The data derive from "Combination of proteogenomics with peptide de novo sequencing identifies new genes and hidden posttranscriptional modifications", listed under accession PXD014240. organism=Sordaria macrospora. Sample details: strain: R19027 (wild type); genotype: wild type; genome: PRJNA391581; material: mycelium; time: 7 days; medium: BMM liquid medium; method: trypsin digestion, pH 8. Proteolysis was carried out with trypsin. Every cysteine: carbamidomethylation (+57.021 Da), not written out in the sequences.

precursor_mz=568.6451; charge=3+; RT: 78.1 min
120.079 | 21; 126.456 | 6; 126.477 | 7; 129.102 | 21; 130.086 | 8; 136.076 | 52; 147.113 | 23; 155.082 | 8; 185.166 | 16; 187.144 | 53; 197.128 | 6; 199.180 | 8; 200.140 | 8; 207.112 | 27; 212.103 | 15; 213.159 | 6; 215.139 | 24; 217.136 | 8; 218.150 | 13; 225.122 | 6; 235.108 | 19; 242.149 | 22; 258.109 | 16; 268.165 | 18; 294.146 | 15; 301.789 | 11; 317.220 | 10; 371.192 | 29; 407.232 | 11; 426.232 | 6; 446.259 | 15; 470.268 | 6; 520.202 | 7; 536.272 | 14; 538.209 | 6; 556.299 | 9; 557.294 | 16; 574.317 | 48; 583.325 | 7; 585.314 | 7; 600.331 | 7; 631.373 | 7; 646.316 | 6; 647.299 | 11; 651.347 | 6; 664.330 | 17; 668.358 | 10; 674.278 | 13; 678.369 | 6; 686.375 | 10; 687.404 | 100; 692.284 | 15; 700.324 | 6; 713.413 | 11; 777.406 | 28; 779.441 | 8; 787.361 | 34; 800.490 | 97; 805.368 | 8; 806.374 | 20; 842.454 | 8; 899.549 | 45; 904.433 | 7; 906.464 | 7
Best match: YATN(deam)SPGIVLLQEVAK (prob. 0.95)
Molecular formula: C77H126N18O25
Monoisotopic mass: 1702.9142 Da
Precursor error: -0.4 ppm
Intensity explained: 64%
Bonds covered: 11 of 15
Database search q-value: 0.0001
Species: Sordaria macrospora
Matched peaks: 129.102 y1-H2O; 130.086 y1-NH3; 136.076 imm. Y; 147.113 y1; 155.082 int PG; 185.166 int IV-CO; 200.140 y2-H2O; 207.112 a2; 213.159 int IV; 218.150 y2; 235.108 b2; 242.149 int LQ; 258.109 int QE; 268.165 int PGI; 317.220 y3; 371.192 int LQE; 446.259 y4; 520.202 b5-H2O; 538.209 b5; 556.299 y5-H2O; 557.294 y5-NH3; 574.317 y5; 674.278 b7-H2O; 687.404 y6; 692.284 b7; 787.361 b8-H2O; 800.490 y7; 805.368 b8; 899.549 y8; 904.433 b9